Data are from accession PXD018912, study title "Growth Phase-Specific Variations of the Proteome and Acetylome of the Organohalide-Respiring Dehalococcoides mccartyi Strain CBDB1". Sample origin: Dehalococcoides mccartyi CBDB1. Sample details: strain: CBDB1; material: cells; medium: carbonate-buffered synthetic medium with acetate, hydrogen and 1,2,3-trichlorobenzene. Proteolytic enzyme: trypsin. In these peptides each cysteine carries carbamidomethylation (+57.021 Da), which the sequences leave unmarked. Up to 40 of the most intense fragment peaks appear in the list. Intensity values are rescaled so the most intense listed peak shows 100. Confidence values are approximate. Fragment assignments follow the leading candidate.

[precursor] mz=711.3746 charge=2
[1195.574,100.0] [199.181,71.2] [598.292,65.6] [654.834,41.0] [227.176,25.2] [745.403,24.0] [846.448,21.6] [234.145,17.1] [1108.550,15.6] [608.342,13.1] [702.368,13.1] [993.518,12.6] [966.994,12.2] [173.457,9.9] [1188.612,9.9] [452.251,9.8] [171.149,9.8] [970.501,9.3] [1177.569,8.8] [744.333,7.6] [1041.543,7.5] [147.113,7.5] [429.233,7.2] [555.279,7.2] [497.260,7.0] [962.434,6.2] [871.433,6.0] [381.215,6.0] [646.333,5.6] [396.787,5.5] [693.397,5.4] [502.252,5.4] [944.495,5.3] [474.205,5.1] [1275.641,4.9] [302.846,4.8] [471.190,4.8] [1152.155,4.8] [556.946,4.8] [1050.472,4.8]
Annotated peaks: y1 +K (147.11) | y2 +S (234.15) | y3 +F (381.22) | y4 +A (452.25) | y6 +GV (608.34) | y7 +H (745.40) | y8 +T (846.45) | y9 +F (993.52) | y9^2 (497.26) | y10 +D (1108.55) | y11 +S (1195.57) | y11^2 (598.29) | y12^2 +I (654.83) | b2 +II (227.18) | b4 +SD (429.23) | b8 (871.43) | b9 +V (970.50) | b10 +A (1041.54) | b11 +F (1188.61) | b12 +S (1275.64) | y11-H2O (1177.57) | a2 (199.18) | prec-H2O^2 (702.37)
Putative peptide: IISDFTHGVAFSK - 0.99
Modifications: none
Calculated monoisotopic mass: 1420.7351 Da
Error: -0.3 ppm
Explained intensity: 82%
Backbone bonds with an ion: 12 of 12
Protein match: Conserved domain protein (cbdbA688, A0A916KM89)
Residues: 40-52
Taxon: Dehalococcoides mccartyi
Precursor neutral mass: 1420.735 Da